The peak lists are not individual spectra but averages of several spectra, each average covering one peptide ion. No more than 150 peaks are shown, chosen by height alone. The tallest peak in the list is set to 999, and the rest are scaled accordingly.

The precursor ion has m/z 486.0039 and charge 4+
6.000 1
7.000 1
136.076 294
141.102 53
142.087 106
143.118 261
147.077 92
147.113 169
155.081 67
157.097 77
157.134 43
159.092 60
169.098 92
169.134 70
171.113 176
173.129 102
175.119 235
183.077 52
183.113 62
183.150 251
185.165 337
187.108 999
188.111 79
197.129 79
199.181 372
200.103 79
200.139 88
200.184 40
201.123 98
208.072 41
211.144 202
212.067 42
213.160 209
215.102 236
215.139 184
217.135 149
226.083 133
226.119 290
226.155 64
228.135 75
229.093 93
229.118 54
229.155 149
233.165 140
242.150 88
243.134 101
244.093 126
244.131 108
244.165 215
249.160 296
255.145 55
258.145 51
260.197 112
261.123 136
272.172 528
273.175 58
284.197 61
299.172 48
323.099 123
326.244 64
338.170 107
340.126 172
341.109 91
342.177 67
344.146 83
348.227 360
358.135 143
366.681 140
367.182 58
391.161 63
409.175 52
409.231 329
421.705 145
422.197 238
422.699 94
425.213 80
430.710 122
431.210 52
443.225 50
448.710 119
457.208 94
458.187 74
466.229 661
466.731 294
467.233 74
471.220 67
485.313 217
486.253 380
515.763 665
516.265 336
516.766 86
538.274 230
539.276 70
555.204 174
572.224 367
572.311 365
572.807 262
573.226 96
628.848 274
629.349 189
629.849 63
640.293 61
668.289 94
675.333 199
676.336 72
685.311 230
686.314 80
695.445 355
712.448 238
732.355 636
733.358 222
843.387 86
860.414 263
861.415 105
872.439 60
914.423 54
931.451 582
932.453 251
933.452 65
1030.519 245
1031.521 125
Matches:
1. DVENNILIVAQGHEHPR, 0.99
PTMs: none
Molecular formula: C83H133N27O27
Monoisotopic mass: 1939.9864 Da
Matched intensity: 65%
Bonds covered: 14 of 16
Stretches of unproven order: D1-V2, N5-I6
Labelled peaks: internal-VA-28 at 143.118, internal-VA at 171.113, y1 at 175.119, internal-IV-28 at 185.165, a2 at 187.108, a2 13C at 188.111, internal-AQ at 200.103, internal-NI-28 at 200.139, internal-VE-28 at 201.123, internal-IV at 213.160, b2 at 215.102, internal-EN-18 at 226.083, internal-NI at 228.135, internal-NN at 229.093, internal-VE at 229.118, internal-EN at 244.093, y2-17 at 255.145, y2 at 272.172, y2 13C at 273.175, internal-IVA at 284.197, internal-VAQ at 299.172, internal-LIV at 326.244, y5(2+) at 338.170, internal-ENN-18 at 340.126, internal-NNI at 342.177, b3 at 344.146, internal-ENN at 358.135, y6(2+) at 366.681, y6(2+) 13C at 367.182, y3 at 409.231, y7-18(2+) at 421.705, y7-17(2+) at 422.197, y7-17(2+) 13C at 422.699, y7(2+) at 430.710, y7(2+) 13C at 431.210, internal-VENN at 457.208, b4 at 458.187, y8(2+) at 466.229, y8(2+) 13C at 466.731, y8(2+) 13C2 at 467.233, internal-ENNI at 471.220, y9(2+) at 515.763, y9(2+) 13C at 516.265, y9(2+) 13C2 at 516.766, y4 at 538.274, y4 13C at 539.276, b5-17 at 555.204, y10(2+) at 572.311, y10(2+) 13C at 572.807, y11(2+) at 628.848, y11(2+) 13C at 629.349, y11(2+) 13C2 at 629.849, b6-17 at 668.289, y5 at 675.333, y5 13C at 676.336, b6 at 685.311, b6 13C at 686.314, y6 at 732.355, y6 13C at 733.358, y7-17 at 843.387, y7 at 860.414, y7 13C at 861.415, y8-17 at 914.423, y8 at 931.451, y8 13C at 932.453, y8 13C2 at 933.452, y9 at 1030.519, y9 13C at 1031.521

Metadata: The sample was prepared from Escherichia coli. How were the ions fragmented? By HCD.